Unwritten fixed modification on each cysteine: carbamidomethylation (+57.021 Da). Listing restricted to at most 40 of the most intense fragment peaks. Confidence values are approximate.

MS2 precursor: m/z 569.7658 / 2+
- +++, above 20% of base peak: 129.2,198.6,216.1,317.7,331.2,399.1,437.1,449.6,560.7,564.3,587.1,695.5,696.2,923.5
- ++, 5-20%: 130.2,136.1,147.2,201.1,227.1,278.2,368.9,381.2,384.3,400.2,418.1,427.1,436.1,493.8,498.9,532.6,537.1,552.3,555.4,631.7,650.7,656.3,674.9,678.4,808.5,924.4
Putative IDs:
1. TNDLMQASMK (near certain, 99%)
Modified residues: none
Molecular formula: C45H79N13O17S2
Theoretical neutral mass: 1137.5158 Da
Matched intensity: 49%
Cleavages seen: 7 of 9
Stretches of unproven order: T1-N2, A7-S8
Peak labels: 129.2 is y1-H2O; 147.2 is y1; 216.1 is b2; 278.2 is y2; 331.2 is b3; 436.1 is y4; 560.7 is p-H2O 2+; 564.3 is y5; 695.5 is y6; 808.5 is y7; 923.5 is y8; 924.4 is y8 M+1

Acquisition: Sample: Methylorubrum extorquens PA1. Experimental condition: strain: PA1; material: bacterial cells. Digest: trypsin. Which instrument and fragmentation? Orbitrap Fusion and HCD. Low-resolution MS/MS; allow 0.5 m/z on fragment masses.